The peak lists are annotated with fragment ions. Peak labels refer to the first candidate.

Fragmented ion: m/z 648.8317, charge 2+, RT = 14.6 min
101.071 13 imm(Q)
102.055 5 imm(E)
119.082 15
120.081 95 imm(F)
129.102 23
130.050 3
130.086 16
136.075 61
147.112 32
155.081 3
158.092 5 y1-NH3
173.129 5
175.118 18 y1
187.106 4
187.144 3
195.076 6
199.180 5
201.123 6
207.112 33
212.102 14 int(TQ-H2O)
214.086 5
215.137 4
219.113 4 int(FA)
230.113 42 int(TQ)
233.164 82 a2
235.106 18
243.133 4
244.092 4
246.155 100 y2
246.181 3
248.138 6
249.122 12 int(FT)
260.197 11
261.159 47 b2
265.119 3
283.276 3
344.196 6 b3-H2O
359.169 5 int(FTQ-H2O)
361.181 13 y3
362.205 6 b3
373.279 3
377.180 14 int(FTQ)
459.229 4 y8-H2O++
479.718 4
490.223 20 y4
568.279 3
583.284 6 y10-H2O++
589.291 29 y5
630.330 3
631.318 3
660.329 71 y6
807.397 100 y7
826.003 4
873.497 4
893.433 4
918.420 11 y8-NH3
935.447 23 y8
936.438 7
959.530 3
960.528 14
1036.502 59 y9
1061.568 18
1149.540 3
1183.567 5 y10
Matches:
#1 LFTQFAVEDAR 0.99
Modifications: none
Error: -1.7 ppm
Share of listed intensity explained: 70%
Protein: RRM domain-containing protein (DDB_G0270156, Q55C97)
Taxon: Dictyostelium discoideum
Order taken from the database: none

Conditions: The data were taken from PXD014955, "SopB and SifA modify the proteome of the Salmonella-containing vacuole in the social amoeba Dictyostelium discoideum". Species listed for the study: Dictyostelium discoideum and Salmonella enterica subsp. enterica serovar Typhimurium str. 14028S. Conditions of this sample: fraction: gel slice 4. Protease used: trypsin. The peptide ions were fragmented by HCD; the mass spectrometer was Q Exactive.